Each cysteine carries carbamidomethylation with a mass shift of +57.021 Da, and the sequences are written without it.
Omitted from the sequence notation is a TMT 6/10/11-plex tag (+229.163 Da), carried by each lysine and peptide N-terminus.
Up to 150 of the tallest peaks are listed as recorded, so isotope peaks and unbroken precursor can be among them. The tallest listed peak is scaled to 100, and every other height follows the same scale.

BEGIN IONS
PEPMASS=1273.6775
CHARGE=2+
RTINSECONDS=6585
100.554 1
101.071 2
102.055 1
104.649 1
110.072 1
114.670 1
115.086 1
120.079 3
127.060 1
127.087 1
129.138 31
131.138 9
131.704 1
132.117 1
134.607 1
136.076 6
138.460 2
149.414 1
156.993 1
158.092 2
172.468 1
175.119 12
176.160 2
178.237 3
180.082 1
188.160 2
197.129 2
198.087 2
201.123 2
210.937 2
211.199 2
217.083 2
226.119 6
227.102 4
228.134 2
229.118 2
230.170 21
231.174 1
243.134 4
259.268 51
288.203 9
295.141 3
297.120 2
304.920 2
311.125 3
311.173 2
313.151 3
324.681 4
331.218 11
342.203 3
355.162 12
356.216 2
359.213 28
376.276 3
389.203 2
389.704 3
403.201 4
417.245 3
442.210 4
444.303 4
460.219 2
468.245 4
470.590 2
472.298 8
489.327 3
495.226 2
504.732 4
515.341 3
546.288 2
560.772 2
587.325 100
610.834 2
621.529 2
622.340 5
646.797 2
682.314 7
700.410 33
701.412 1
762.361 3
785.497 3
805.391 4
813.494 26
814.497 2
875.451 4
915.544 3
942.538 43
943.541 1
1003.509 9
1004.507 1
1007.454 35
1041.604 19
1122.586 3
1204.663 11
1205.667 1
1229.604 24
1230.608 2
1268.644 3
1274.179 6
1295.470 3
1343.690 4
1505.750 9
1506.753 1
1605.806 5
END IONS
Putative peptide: ELDILEVYLPEQLSEEELR
Est. probability: 99%
Modified residues: only the fixed ones; Formula: C111[13C]4H185N24[15N]O39; Theoretical neutral mass: 2545.3366 Da; Matched intensity: 67%; Organism: Bacillus subtilis; Observed mass: 2545.340 Da
Peak assignments:
587.325 → b3
942.538 → b6
700.410 → b4
129.138 → reporter ion
359.213 → b1
813.494 → b5
1229.604 → y10
230.170 → intact tag
1041.604 → b7
355.162 → int(PEQ)
175.119 → y1
1204.663 → b8
331.218 → a1
1003.509 → y8
131.138 → reporter ion
288.203 → y2
1505.750 → y12
472.298 → b2
136.076 → imm Y
875.451 → y7
468.245 → int(LPEQ)
243.134 → int(LE)
444.303 → a2
227.102 → int(PE)
762.361 → y6
417.245 → y3
785.497 → a5
342.203 → int(LDI)
158.092 → y1-NH3
546.288 → y4
814.497 → b5 isotope
356.216 → int(ILE)
217.083 → int(SE)
201.123 → int(LS)
229.118 → int(LD)
1230.608 → y10 isotope
101.071 → imm Q
1506.753 → y12 isotope
102.055 → imm E
943.541 → b6 isotope
701.412 → b4 isotope
1205.667 → b8 isotope
231.174 → intact tag isotope
1004.507 → y8 isotope

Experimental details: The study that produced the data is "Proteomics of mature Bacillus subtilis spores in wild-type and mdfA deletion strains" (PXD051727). Sample source (organism): Bacillus subtilis PY79. The sample: strain: PY79; material: mature spores; extract: high pH reversed-phase peptide fraction; fraction: 2. Digestion protease: trypsin. Data acquired on Orbitrap Fusion.